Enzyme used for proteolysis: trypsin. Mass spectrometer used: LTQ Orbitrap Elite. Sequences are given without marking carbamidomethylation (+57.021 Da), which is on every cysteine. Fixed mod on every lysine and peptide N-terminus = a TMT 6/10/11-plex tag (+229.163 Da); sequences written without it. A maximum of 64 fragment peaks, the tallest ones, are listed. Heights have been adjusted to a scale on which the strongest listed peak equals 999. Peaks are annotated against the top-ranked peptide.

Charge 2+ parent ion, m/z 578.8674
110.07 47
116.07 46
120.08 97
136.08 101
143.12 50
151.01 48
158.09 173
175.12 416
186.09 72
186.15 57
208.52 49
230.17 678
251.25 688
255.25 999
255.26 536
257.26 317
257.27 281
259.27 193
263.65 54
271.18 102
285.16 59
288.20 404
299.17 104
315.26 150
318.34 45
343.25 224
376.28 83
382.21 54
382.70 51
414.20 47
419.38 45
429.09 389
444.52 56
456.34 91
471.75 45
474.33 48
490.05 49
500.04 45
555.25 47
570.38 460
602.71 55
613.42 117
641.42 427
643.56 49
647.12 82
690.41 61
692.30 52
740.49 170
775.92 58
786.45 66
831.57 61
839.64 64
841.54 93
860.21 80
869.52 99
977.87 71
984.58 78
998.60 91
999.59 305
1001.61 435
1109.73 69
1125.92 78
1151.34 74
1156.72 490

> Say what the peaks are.
175.12 = y1 +R, 288.20 = y2 +L, 343.25 = b1 +L, 456.34 = b2 +I, 570.38 = b3 +N, 641.42 = b4 +A, 740.49 = b5 +V, 869.52 = b6 +E, 158.09 = y1-NH3, 271.18 = y2-NH3, 315.26 = a1, 613.42 = a4, 841.54 = a6, 1156.72 = parent, 285.16 = internal NAV, 299.17 = internal INA, 414.20 = internal NAVE, 230.17 = intact tag

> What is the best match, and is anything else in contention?
1. LINAVELR (almost certain, 99%)